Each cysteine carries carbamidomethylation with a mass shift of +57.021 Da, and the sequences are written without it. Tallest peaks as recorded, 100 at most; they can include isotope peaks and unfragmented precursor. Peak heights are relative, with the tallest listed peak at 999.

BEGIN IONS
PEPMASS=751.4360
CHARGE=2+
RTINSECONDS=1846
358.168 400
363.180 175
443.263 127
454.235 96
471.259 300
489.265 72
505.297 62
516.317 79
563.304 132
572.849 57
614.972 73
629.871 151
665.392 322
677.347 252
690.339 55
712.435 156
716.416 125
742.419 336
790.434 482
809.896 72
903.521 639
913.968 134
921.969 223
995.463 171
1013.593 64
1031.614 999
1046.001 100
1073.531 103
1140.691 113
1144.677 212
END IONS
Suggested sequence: ATANIKLLNSIESK (0.99)
Modifications: none
Monoisotopic mass: 1500.8512 Da
Error: +4.2 ppm
Bond coverage: 8 of 13
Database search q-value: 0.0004
Precursor neutral mass: 1500.857 Da
Residues the ladder does not order: A1-T2, S10-K14
Annotation: 358.17 b4 | 443.26 y8-H2O^2 | 454.24 b5-NH3 | 471.26 b5 | 505.30 b10-NH3^2 | 516.32 y9^2 | 563.30 y5 | 572.85 y10^2 | 629.87 y11^2 | 665.39 y12^2 | 677.35 y6 | 712.44 b7 | 742.42 parent-H2O^2 | 790.43 y7 | 903.52 y8 | 1013.59 y9-H2O | 1031.61 y9 | 1144.68 y10

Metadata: Sampled organism(s): Arabidopsis thaliana. The protease used was trypsin. Instrument | Q Exactive.